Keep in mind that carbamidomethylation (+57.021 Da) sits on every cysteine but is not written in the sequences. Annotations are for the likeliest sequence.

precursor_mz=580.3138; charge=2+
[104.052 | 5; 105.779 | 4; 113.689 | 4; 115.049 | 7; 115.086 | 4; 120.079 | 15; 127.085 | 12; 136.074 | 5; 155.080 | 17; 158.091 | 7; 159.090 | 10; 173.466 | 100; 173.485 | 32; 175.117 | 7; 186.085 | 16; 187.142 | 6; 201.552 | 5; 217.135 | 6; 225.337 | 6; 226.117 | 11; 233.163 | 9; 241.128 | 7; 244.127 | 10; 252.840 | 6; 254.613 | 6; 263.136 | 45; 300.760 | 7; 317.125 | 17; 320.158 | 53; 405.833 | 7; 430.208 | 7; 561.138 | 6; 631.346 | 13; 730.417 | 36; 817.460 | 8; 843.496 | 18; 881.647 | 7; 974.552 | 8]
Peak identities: 175.117 (y_1 +R), 631.346 (y_5), 730.417 (y_6 +V), 843.496 (y_7 +I), 115.049 (b_1 +(+43.01)-A), 186.085 (b_2 +A), 317.125 (b_3 +M), 430.208 (b_4 +I), 158.091 (a_2), 104.052 (immonium M)
Possible sequences: {"(+43.01)-AAMIVNQLTR": 0.85}
Mods: carbamylation on the N-terminus
Molecular formula: C48H86N16O15S
Precursor error: -4.2 ppm
Bonds covered: 6 of 9
Precursor neutral mass: 1158.613 Da
Residues whose order the peaks leave open: N6-T9

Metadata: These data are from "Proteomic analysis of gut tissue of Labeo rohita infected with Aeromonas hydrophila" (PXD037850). The specimen is from Labeo rohita. The proteins had been digested by trypsin. These are HCD spectra acquired on Orbitrap Fusion.